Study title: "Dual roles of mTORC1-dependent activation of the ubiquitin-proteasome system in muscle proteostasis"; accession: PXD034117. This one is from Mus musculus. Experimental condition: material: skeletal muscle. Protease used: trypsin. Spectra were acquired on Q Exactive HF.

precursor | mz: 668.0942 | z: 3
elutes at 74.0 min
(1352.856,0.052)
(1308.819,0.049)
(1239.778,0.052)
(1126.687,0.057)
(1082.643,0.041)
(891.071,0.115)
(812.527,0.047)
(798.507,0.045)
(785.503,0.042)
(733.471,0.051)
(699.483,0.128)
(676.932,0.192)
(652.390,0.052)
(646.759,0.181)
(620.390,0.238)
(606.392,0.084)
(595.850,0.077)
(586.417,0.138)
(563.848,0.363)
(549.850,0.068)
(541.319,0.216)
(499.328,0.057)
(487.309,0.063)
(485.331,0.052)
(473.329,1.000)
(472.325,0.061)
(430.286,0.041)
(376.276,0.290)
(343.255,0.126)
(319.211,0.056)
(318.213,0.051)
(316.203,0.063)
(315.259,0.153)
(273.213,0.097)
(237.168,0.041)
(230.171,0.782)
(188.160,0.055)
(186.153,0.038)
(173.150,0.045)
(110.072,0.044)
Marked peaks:
| m/z | ion |
|---|---|
| 376.276 | y1 +K[TMT6plex] |
| 473.329 | y2 +P |
| 237.168 | y2^2 |
| 586.417 | y3 +L |
| 343.255 | b1 +[TMT6plex]-L |
| 595.850 | b6^2 |
| 652.390 | b7^2 +L |
| 541.319 | b3-64 |
| 1126.687 | b6-64 |
| 1239.778 | b7-64 |
| 1352.856 | b8-64 |
| 315.259 | a1 |
| 646.759 | p-64^3 |
| 230.171 | whole tag |
Best candidate: [TMT6plex]-LM[Oxidation]DK[TMT6plex]VELLLPK[TMT6plex] (prob. 99%)
Mods: a TMT 6/10/11-plex tag on the N-terminus, oxidation on M2, a TMT 6/10/11-plex tag on K4 and a TMT 6/10/11-plex tag on K11 | Intensity explained: 60% | Bonds covered: 6 of 10 | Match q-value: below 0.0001 | Protein: Mitochondrial pyruvate carrier 2 (Mpc2, Q9D023) | Position in protein: 16-26 | Taxon: Mus musculus | Residues the ladder does not order: M2-E6